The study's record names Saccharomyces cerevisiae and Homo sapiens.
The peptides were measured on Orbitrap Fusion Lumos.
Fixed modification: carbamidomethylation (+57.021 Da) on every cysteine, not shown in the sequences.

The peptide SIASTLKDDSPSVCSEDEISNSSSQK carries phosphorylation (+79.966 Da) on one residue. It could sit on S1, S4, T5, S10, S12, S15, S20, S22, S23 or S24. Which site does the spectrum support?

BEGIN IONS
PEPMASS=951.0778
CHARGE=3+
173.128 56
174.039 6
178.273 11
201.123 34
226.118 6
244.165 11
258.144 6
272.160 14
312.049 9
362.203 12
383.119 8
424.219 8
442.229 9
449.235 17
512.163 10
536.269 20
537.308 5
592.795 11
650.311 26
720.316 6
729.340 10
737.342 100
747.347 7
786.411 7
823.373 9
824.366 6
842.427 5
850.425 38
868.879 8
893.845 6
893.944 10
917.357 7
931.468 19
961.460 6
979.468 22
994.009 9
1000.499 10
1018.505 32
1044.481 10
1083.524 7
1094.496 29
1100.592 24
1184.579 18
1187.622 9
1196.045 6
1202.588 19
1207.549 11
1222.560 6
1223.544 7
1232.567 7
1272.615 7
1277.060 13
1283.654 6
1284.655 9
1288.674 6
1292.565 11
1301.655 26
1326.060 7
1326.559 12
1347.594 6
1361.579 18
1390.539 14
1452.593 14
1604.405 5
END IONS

S15 accounts for b12 at 1202.588, b13 at 1301.655 and y12 at 1390.539, which S12 cannot do. b10 at 1018.505, b12 at 1202.588 and b13 at 1301.655 can be matched with the modification on S15, but not with it on S10. Take y7 at 737.342, y8 at 850.425 and y10 at 1094.496: this evidence fits S15 and not S20. The peptide is SIASTLKDDSPSVCS[Phospho]EDEISNSSSQK; the site is S15.

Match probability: 0.98
Fragment ions: 173.128 = a2 | 201.123 = b2 | 244.165 = a3 | 258.144 = y2-NH3 | 272.160 = b3 | 362.203 = y3 | 442.229 = b5-H2O | 449.235 = y4 | 536.269 = y5 | 592.795 = b12-H2O²⁺ | 650.311 = y6 | 720.316 = y7-NH3 | 737.342 = y7 | 850.425 = y8 | 917.357 = y16²⁺ | 931.468 = b9 | 961.460 = y9-H2O | 979.468 = y9 | 1000.499 = b10-H2O | 1018.505 = b10 | 1094.496 = y10 | 1184.579 = b12-H2O | 1202.588 = b12 | 1223.544 = y11 | 1277.060 = y24-H3PO4²⁺ | 1283.654 = b13-H2O | 1292.565 = y12-H3PO4 | 1301.655 = b13 | 1326.060 = y24²⁺ | 1326.559 = y24²⁺+i | 1390.539 = y12 | 1452.593 = y13-H3PO4